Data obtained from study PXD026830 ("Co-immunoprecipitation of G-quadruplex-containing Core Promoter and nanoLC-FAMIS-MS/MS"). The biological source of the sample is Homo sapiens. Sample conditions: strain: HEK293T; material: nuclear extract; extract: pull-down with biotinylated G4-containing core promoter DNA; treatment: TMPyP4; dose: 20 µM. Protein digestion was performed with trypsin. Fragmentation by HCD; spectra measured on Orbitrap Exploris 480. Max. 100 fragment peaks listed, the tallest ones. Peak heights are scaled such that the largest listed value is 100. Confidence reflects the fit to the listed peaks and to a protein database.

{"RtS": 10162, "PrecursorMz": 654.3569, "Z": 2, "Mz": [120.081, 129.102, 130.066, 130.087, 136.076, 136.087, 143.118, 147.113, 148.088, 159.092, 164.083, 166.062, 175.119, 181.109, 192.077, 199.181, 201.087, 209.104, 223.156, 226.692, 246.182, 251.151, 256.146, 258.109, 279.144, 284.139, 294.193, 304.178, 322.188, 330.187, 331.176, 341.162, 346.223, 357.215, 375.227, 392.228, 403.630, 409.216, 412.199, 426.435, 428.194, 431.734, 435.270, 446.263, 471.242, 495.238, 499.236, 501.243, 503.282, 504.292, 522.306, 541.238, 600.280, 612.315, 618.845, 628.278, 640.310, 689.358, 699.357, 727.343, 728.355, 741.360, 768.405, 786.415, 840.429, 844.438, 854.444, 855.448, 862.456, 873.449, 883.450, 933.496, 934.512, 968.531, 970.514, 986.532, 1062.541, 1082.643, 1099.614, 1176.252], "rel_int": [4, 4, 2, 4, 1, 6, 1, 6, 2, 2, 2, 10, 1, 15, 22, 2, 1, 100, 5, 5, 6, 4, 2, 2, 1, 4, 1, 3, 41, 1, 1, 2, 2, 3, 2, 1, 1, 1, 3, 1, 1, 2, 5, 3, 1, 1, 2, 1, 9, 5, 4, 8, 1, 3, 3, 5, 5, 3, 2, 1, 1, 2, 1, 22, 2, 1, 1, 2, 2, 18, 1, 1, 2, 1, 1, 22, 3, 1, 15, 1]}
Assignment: AHILSPWGAEVK
Assignment confidence: confident
Molecular formula: C61H94N16O16 | Explained intensity: 78% | Precursor neutral mass: 1306.699 Da | Residues the ladder does not order: none
Ions assigned:
ion	m/z
y1+	147.113
y2+	246.182
y3+	375.227
y4+	446.263
y5+	503.282
y6+	689.358
y7+	786.415
y8+	873.449
y9+	986.532
y10+	1099.614
y11++	618.845
b2+	209.104
b3+	322.188
b4+	435.270
b5+	522.306
b8+	862.456
b8++	431.734
b9+	933.496
b10+	1062.541
y1-H2O+	129.102
y1-NH3+	130.087
y3-H2O+	357.215
y7-H2O+	768.405
y8-H2O+	855.448
y9-H2O+	968.531
b3-H2O+	304.178
b5-H2O+	504.292
b8-H2O+	844.438
a2+	181.109
a3+	294.193
internal AE	201.087
internal HI-CO	223.156
internal HI	251.151
internal PW-CO	256.146
internal GAE	258.109
internal PW	284.139
internal PWG	341.162
internal PWGA	412.199
internal SPWG	428.194
internal PWGAE	541.238
internal PWGAEV	640.310
W immonium	159.092